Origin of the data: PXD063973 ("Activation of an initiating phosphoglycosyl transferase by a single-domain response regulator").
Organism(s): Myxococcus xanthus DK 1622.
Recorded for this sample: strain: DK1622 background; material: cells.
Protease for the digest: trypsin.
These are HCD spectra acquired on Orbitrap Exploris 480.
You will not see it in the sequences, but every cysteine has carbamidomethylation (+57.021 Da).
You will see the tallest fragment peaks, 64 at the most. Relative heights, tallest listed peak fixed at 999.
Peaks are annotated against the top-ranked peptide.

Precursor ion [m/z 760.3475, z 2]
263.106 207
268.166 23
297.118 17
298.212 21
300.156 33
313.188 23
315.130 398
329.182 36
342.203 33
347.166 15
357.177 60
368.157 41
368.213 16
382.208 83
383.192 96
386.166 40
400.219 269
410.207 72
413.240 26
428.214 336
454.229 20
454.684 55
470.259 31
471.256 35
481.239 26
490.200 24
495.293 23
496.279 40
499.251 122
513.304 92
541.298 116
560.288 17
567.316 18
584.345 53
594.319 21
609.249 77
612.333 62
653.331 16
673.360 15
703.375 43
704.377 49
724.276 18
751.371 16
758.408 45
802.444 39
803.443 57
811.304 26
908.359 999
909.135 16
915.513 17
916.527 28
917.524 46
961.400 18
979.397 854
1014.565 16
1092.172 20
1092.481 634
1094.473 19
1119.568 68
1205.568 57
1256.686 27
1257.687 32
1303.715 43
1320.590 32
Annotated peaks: 908.36 (y8), 979.40 (y9), 1092.48 (y10), 315.13 (b4), 428.21 (b5), 400.22 (a5), 541.30 (b6), 513.30 (a6), 609.25 (y5), 410.21 (b5-18), 612.33 (b7), 357.18 (internal GADI), 1205.57 (y11), 454.68 (y8(2+)), 300.16 (internal ADI), 342.20 (internal DII), 1320.59 (y12), 413.24 (internal ADII), 811.30 (y7), 490.20 (y9(2+)), 298.21 (internal IIA), 594.32 (b7-18), 724.28 (y6), 297.12 (b4-18), 347.17 (y3)
Best hit: AGADIIAPSDMMDGR
P(correct): 99%
Competing matches: -
Mods: none
Elemental formula: C61H102N18O23S2
Mass error: -0.1 ppm
Matched intensity: 73%
Backbone bonds with an ion: 9 of 14
Measured neutral mass: 1518.680 Da